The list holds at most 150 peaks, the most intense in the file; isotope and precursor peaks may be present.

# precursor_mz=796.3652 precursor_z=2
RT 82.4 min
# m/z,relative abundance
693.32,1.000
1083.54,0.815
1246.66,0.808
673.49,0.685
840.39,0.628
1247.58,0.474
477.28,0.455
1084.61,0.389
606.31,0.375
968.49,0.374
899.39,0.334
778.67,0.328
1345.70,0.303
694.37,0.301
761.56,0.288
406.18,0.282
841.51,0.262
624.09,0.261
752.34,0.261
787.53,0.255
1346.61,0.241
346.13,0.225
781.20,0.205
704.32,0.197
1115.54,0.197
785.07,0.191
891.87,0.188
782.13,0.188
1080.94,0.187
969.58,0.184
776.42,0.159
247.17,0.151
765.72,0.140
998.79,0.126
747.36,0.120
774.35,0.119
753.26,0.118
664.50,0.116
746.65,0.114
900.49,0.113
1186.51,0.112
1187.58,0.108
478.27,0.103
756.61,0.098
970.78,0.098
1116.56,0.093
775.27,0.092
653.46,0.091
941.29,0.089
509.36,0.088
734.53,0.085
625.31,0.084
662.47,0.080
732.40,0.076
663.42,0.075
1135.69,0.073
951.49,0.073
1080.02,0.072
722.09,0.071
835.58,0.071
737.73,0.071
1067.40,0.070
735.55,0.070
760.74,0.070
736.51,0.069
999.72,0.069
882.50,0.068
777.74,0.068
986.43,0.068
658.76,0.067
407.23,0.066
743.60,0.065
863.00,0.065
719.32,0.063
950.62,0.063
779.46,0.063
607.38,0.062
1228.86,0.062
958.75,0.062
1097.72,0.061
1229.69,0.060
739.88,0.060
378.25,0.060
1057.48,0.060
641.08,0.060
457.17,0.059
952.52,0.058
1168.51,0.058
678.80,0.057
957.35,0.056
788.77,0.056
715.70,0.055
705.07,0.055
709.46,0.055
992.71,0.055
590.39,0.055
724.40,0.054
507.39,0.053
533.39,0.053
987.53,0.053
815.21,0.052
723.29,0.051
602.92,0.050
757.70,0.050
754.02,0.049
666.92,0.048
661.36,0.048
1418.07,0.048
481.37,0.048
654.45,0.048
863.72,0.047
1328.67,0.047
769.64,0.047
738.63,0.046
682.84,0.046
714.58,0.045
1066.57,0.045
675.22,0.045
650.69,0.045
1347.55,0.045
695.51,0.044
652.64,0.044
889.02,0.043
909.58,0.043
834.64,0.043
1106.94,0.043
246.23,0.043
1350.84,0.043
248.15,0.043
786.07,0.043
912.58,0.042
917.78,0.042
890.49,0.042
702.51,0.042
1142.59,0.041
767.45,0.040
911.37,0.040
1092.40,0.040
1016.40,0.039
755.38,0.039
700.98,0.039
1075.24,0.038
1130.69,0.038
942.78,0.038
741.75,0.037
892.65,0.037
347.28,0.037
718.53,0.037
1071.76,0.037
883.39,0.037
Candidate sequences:
- VFVYDQFSEAC(cam)AR (confidence 0.99)
Mods: carbamidomethylation on C11 | Precursor mass error: +1.4 ppm | Intensity explained: 57% | Bonds covered: 10 of 12 | From protein: Ornithine cyclodeaminase (sbnB, A0A0H3K9Y6) | Residues: 168-180 | Organism: Staphylococcus aureus | Order not fixed by the main ion series: V1-F2, A12-R13
Fragment assignments:
* 246.23 = y2
* 406.18 = y3
* 477.28 = y4
* 606.31 = y5
* 693.32 = y6
* 840.39 = y7
* 968.49 = y8
* 1083.54 = y9
* 1246.66 = y10
* 624.09 = y10++
* 1345.70 = y11
* 673.49 = y11++
* 247.17 = b2
* 346.13 = b3
* 509.36 = b4
* 752.34 = b6
* 899.39 = b7
* 986.43 = b8
* 1115.54 = b9
* 1186.51 = b10
* 1346.61 = b11
* 664.50 = y11-H2O++
* 882.50 = b7-NH3
* 1168.51 = b10-H2O
* 481.37 = a4
* 787.53 = precursor-H2O++
* 407.23 = y3 M+1
* 478.27 = y4 M+1
* 607.38 = y5 M+1
* 694.37 = y6 M+1
* 753.26 = b6 M+1
* 841.51 = y7 M+1
* 883.39 = b7-NH3 M+1
* 900.49 = b7 M+1
* 969.58 = y8 M+1
* 987.53 = b8 M+1
* 1084.61 = y9 M+1
* 1116.56 = b9 M+1
* 1247.58 = y10 M+1
* 1347.55 = b11 M+1

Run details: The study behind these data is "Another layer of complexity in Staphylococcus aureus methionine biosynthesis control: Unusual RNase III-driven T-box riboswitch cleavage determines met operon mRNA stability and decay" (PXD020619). Species: Staphylococcus aureus subsp. aureus str. Newman. Sample conditions: strain: Newman; material: cells; medium: chemically defined medium without methionine; treatment: methionine addition after methionine deprivation; dose: 10 mM methionine; time: 240 min after methionine addition; method: Orbitrap Elite, label-free. Digestion enzyme: trypsin. Note that fragmentation was by CID. Fragment tolerance: 0.5 m/z.